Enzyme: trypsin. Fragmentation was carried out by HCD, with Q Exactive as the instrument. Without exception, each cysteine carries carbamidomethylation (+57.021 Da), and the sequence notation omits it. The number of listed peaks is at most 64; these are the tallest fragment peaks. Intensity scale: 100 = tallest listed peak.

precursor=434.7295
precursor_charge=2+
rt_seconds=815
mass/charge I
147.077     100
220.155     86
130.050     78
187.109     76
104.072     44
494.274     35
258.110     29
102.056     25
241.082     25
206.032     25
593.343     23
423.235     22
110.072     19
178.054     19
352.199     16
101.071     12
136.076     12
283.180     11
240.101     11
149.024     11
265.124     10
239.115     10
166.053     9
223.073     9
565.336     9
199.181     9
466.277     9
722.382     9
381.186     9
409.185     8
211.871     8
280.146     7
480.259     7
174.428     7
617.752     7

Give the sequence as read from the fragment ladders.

Precursor: m/z 434.7295; charge: 2+; neutral mass: 867.444 Da.

b series from the N-terminal end, starting value H+ (1.007):
b 352.199: +351.192 = an unassigned stretch
b 423.235: +71.036 = A
b 494.274: +71.039 = A
b 593.343: +99.069 = V
b 722.382: +129.039 = E
Delta mass, final b ion to full peptide (MH+ minus water): 128.06 = Q

These steps get as far as [351.192]AAVEQ, leaving the gaps open.

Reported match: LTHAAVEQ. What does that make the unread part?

Gap 351.192 -> LTH (351.191)
Peptide mass: 867.445 Da (calculated).

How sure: secure
Matched peaks: 101.071 is imm. Q | 102.056 is imm. E | 110.072 is imm. H | 130.050 is y1-17 | 147.077 is y1 | 239.115 is internal TH | 258.110 is y2-18 | 352.199 is b3 | 381.186 is internal THAA | 423.235 is b4 | 466.277 is a5 | 494.274 is b5 | 593.343 is b6 | 722.382 is b7